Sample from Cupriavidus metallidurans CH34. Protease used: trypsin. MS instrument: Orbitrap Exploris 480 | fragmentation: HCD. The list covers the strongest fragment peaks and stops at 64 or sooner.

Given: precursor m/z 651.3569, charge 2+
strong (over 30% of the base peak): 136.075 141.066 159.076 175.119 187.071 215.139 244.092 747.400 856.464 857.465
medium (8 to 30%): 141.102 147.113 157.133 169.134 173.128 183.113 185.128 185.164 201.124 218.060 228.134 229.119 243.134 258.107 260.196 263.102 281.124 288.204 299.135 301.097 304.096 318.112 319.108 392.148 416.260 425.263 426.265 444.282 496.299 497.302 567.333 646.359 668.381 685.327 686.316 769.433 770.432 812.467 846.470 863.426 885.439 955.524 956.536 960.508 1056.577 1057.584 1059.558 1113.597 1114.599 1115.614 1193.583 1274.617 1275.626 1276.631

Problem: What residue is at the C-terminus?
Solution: Arginine, written R.

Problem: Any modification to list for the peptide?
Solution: No modification to report.

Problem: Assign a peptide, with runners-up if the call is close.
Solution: {"LDLNVTTEGAIR": "99%"}

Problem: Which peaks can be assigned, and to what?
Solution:
175.119 → y1
288.204 → y2
416.260 → y4
646.359 → y6
747.400 → y7
846.470 → y8
960.508 → y9
229.119 → b2
1056.577 → y10-NH3
201.124 → a2